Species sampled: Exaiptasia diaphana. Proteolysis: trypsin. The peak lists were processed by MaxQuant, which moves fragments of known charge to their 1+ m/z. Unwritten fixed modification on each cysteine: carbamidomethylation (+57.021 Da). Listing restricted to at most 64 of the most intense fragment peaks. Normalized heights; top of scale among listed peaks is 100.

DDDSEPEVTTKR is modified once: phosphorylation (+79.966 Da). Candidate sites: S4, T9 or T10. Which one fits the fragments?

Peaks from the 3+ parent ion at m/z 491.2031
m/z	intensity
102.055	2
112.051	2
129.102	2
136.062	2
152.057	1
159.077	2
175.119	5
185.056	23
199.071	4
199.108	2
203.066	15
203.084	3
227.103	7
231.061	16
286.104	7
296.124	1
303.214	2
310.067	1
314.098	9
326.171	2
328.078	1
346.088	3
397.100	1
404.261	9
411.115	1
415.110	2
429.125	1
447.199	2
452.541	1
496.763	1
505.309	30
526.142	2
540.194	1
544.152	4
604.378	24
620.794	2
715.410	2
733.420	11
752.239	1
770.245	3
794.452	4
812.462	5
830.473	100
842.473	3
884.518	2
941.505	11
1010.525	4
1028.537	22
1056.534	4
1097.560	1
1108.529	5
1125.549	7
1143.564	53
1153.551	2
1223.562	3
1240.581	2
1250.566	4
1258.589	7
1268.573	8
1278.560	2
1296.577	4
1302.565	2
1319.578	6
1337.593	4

Fits S4, not T9: y(4) at 505.309, y(5) at 604.378 and y(7) at 830.473. The observation of y(4) at 505.309, y(5) at 604.378 and y(7) at 830.473 is consistent with S4 and inconsistent with T10. The modification resides on S4; written in full, DDDS[+79.9663]EPEVTTKR.

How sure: 0.99
Peak labels: 175.119 (y(1) +R); 303.214 (y(2) +K); 404.261 (y(3) +T); 505.309 (y(4) +T); 604.378 (y(5) +V); 733.420 (y(6) +E); 830.473 (y(7) +P); 231.061 (b(2) +DD); 346.088 (b(3) +D); 715.410 (y(6)-H2O); 812.462 (y(7)-H2O); 941.505 (y(8)-H2O); 1028.537 (y(9)-H3PO4); 1143.564 (y(10)-H3PO4); 1258.589 (y(11)-H3PO4); 328.078 (b(3)-H2O); 415.110 (b(4)-H3PO4); 544.152 (b(5)-H3PO4); 770.245 (b(7)-H3PO4); 203.066 (a(2)); 199.108 (EP-CO internal); 227.103 (EP internal); 326.171 (PEV internal); 102.055 (imm(E))